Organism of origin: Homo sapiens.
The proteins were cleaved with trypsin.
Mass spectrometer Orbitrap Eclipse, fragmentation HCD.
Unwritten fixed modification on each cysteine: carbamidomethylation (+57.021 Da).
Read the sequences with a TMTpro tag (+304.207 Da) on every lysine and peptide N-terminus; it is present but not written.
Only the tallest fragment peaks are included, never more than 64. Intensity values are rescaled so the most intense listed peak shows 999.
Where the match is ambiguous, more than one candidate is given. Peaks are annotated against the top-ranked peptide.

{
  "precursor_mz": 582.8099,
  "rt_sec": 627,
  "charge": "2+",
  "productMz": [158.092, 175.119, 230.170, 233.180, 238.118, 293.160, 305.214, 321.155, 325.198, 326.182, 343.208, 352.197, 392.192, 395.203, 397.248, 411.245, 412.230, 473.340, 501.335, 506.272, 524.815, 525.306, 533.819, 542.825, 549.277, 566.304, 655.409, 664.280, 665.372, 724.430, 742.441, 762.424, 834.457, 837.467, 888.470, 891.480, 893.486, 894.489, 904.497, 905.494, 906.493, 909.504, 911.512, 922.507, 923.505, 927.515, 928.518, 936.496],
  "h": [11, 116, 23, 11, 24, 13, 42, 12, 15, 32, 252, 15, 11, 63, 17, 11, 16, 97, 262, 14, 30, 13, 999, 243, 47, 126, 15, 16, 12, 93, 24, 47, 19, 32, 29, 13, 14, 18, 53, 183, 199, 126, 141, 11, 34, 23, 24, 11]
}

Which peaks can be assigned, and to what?
158.09 [y1-NH3+], 175.12 [y1+], 305.21 [intact tag], 325.20 [y3-H2O+], 326.18 [y3-NH3+], 343.21 [y3+], 412.23 [y4-H3PO4+], 473.34 [a2+], 501.34 [b2+], 533.82 [prec-H3PO4++], 566.30 [y6-H3PO4+], 655.41 [b4+], 664.28 [y6+], 665.37 [y7-H3PO4+], 724.43 [b5-H3PO4+]

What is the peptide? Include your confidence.
* PVPGS[+79.9663]PAR, probability 99%

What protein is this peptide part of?
Rootletin (CROCC, Q5TZA2), residues 1456 to 1463.

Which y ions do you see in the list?
y1, y3 and y6.